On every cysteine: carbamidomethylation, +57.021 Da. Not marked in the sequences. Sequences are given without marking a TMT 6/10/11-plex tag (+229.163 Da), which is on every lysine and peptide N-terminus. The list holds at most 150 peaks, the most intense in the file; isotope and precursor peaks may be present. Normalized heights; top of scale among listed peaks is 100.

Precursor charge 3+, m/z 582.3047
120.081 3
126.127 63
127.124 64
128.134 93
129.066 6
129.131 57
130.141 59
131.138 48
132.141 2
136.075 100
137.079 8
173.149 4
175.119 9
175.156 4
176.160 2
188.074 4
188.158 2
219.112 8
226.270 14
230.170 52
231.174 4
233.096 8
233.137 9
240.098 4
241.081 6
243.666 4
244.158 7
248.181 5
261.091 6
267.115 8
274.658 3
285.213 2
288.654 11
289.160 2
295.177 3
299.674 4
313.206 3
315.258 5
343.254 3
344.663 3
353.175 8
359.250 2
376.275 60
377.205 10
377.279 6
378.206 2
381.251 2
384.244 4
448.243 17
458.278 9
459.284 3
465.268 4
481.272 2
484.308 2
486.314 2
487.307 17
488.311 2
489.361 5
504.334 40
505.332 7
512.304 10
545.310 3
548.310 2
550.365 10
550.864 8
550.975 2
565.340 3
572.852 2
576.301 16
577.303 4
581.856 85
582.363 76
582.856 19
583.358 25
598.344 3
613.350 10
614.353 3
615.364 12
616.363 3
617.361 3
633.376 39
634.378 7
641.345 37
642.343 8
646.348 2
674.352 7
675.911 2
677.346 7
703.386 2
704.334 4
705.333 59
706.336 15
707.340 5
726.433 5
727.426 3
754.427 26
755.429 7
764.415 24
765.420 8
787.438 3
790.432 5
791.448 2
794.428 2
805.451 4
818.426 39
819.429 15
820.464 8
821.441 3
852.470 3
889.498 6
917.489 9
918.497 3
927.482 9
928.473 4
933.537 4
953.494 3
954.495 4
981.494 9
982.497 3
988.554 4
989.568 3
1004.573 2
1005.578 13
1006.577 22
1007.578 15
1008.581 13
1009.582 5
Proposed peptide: M(ox)AQELYMEQK
Confidence in the match: 0.99
Chemical formula: C70[13C]8H127N15[15N]2O23S2
Mass error: -1.1 ppm
Share of listed intensity explained: 61%
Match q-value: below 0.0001
Residues the ladder does not order: E4-L5
Annotation: 126.127 (reporter ion), 127.124 (reporter ion), 128.134 (reporter ion), 129.131 (reporter ion), 130.141 (reporter ion), 131.138 (reporter ion), 132.141 (reporter ion isotope), 136.075 (imm. Y), 137.079 (imm. Y isotope), 230.170 (whole tag), 231.174 (whole tag isotope), 233.096 (ME-CO internal), 244.158 (y2-NH3++), 261.091 (ME internal), 359.250 (y1-NH3+), 376.275 (y1+), 377.205 (b1+), 377.279 (y1+ isotope), 378.206 (b1+ isotope), 384.244 (b2-CH4SO+), 448.243 (b2+), 487.307 (y2-NH3+), 488.311 (y2-NH3+ isotope), 504.334 (y2+), 512.304 (b3-CH4SO+), 548.310 (a3+), 576.301 (b3+), 577.303 (b3+ isotope), 615.364 (y3-H2O+), 616.363 (y3-H2O+ isotope), 633.376 (y3+), 634.378 (y3+ isotope), 641.345 (b4-CH4SO+), 754.427 (b5-CH4SO+), 755.429 (b5-CH4SO+ isotope), 764.415 (y4+), 765.420 (y4+ isotope), 790.432 (a5+), 818.426 (b5+), 819.429 (b5+ isotope), 917.489 (b6-CH4SO+), 918.497 (b6-CH4SO+ isotope), 927.482 (y5+), 953.494 (a6+), 981.494 (b6+), 982.497 (b6+ isotope)

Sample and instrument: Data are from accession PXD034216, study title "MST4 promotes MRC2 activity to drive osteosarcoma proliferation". The origin of the sample is Homo sapiens. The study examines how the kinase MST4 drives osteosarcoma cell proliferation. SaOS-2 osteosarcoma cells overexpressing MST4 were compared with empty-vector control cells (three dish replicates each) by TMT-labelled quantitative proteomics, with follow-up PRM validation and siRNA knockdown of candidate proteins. Recorded for this sample: strain: SaOS-2; material: osteosarcoma cells; tmt mix: MST4 overexpression and empty vector control, three replicates each. Peptides were produced with trypsin as the protease. Peptides were fragmented with HCD and the spectra were recorded on Orbitrap Fusion.